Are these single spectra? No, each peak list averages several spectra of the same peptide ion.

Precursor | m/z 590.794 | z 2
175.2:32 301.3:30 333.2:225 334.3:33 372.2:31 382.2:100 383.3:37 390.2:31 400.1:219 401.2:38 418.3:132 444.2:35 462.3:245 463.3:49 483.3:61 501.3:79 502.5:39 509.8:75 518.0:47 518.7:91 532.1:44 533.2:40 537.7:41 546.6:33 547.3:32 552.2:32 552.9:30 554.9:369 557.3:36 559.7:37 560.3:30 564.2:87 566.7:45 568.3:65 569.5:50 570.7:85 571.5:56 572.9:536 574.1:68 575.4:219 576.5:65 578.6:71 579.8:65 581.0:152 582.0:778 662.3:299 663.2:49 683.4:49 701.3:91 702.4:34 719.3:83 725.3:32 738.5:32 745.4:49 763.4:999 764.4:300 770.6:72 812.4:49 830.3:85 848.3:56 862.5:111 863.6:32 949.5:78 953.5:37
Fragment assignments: 175.2 y1, 333.2 y3, 462.3 y4, 575.4 y5, 662.3 y6, 763.4 y7, 382.2 y7++, 862.5 y8, 949.5 y9, 518.7 y10++, 418.3 b5, 719.3 b8, 848.3 b9, 444.2 y4-H2O, 557.3 y5-H2O, 745.4 y7-H2O, 400.1 b5-H2O, 501.3 b6-H2O, 701.3 b8-H2O, 830.3 b9-H2O, 390.2 a5, 582.0 parent-H2O++, 401.2 b5-H2O isotope, 463.3 y4 isotope, 576.5 y5 isotope, 663.2 y6 isotope, 702.4 b8-H2O isotope, 764.4 y7 isotope, 863.6 y8 isotope
Possible sequences:
  SGSSVTSLEGTR [confident]
Mods: none; Monoisotopic mass: 1179.5731 Da; Intensity explained: 64%; Bond coverage: 9 of 11; Organism: Rattus norvegicus

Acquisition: This one is from Rattus norvegicus. These are CID spectra. MS2 resolution: low (0.5 m/z tolerance).